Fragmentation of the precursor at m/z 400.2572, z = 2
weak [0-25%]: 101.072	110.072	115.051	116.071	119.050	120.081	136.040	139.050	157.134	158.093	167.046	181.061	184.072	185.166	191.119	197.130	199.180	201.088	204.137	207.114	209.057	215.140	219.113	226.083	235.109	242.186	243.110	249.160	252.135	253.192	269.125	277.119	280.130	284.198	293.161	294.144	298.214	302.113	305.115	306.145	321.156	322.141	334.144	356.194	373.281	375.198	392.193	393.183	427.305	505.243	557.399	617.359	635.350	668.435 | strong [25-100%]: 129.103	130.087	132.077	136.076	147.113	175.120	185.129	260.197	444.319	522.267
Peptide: NQIALLK
Conf.: 0.99
Other candidates: none found
Mods: none
Elemental formula: C36H66N10O10
Calculated monoisotopic mass: 798.4963 Da
Share of listed intensity explained: 37%
Cleavages seen: 5 of 6
Precursor neutral mass: 798.500 Da
Marked peaks:
147.11 → y1
444.32 → y4
260.20 → y2
129.10 → y1-18
130.09 → y1-17
298.21 → internal-IAL
373.28 → y3
226.08 → b2-17
243.11 → b2
557.40 → y5
242.19 → y2-18
356.19 → b3
668.44 → y6-17
101.07 → immonium Q

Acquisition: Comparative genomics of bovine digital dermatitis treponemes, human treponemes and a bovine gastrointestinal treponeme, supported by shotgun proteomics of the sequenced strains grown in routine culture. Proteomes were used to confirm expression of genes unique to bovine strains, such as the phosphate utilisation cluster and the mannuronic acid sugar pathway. The sample: material: cell pellet. Digestion: trypsin. Instrument: Q Exactive.